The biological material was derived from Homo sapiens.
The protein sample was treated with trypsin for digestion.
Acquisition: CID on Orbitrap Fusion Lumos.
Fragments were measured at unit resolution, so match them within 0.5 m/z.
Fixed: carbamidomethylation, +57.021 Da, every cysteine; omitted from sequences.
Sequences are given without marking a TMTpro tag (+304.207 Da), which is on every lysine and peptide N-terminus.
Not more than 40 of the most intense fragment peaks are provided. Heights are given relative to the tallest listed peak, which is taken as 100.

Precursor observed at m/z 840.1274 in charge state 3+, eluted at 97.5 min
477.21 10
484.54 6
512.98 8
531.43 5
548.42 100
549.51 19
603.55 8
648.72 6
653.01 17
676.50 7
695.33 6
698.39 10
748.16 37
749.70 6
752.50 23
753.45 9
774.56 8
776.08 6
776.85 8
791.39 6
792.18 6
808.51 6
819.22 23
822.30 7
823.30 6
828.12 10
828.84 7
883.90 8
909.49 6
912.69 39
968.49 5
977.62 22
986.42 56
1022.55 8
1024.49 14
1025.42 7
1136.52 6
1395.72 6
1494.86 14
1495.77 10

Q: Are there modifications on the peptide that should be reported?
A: The answer is yes: oxidation on M16.

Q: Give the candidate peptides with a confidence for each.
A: LISGYALNCVVGSQGM(ox)PK
ID confidence: 99%
Alternative assignments: nothing close

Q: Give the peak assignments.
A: y(2)+ 548.42, b(16)++ 986.42, b(15)++ 912.69, b(11)++ 748.16, y(4)+ 752.50, y(2)+ M+1 549.51, b(11)+ 1494.86, y(7)+ 1024.49, b(10)++ 698.39, b(11)+ M+1 1495.77, y(4)+ M+1 753.45, b(14)++ 883.90, b(7)+ 1022.55, y(7)++ 512.98, y(7)+ M+1 1025.42, y(6)++ 484.54, y(3)+ 695.33, b(6)+ 909.49, b(10)+ 1395.72, b(2)+ 531.43